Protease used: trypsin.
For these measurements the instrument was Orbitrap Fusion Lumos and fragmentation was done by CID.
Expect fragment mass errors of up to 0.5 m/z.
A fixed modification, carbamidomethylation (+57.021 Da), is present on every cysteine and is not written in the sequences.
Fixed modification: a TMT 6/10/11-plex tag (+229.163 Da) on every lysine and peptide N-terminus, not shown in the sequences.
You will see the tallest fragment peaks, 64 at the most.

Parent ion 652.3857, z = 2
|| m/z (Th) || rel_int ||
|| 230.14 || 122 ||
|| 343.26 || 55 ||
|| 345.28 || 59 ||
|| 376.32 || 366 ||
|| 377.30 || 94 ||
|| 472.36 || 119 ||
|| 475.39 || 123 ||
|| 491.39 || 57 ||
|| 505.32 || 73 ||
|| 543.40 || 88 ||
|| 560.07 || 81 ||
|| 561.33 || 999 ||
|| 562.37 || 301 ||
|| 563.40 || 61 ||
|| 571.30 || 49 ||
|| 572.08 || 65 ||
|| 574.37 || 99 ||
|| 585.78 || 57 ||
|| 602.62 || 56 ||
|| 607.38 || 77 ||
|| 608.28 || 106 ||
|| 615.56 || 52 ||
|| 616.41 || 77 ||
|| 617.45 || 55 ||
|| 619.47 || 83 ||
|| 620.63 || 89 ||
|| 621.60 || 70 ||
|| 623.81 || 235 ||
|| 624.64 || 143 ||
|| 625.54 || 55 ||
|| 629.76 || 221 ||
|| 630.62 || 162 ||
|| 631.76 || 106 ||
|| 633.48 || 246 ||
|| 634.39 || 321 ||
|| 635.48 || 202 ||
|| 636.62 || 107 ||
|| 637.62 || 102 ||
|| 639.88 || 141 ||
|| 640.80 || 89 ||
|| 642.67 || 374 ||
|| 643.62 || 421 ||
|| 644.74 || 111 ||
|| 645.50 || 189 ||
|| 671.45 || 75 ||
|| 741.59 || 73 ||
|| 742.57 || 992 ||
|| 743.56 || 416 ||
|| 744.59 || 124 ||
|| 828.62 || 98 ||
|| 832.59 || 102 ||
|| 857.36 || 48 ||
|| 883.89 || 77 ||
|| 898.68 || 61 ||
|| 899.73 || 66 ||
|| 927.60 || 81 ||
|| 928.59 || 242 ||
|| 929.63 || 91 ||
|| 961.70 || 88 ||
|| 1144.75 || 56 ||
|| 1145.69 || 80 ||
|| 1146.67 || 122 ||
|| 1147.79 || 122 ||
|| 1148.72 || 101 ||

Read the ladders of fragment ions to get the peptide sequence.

Since the precursor at m/z 652.3857 has charge 2+, its neutral mass is 1302.757 Da.

y-ion series, C-terminus onward, starting at 19.018 (water plus a proton):
y1 376.32: +357.30 = K(+229.16)
y2 491.39: +115.07 = D
y4 633.48: +142.09 = possibly A + A
y6 832.59: +199.11 = a gap that may be A + Q (this step gives no order)
y7 961.70: +129.11 = E
Going from the last y ion to the whole peptide (MH+): 342.06 = L/I with the terminal +229.16

We read the b series from the N-terminus, starting from a proton (1.007):
b1 343.26: +342.25 = L/I with the terminal +229.16
b2 472.36: +129.10 = E
b3 543.40: +71.04 = A
b4 671.45: +128.05 = Q
b5 742.57: +71.12 = A
b? 928.59: +186.02 = a gap that may be W, or A + D, or E + G, or S + V (this step gives no order)
MH+ minus water minus the last b ion: 357.16 = K(+229.16)

Given the precursor mass, the b ion at 742.57 and the y ion at 491.39 break bonds that are 70.81 apart: A

Matched to LEAQAADK, 1302.755 Da calc. These steps cannot tell L from I.

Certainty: 99%
Matched peaks:
ion	m/z
b1	343.26
y1	376.32
y1 13C	377.30
b2	472.36
y2	491.39
b3	543.40
y4-H2O	615.56
y4-NH3	616.41
y4	633.48
p-H2O^2	643.62
b4	671.45
b5	742.57
b5 13C	743.56
y6	832.59
b7	928.59
b7 13C	929.63
y7	961.70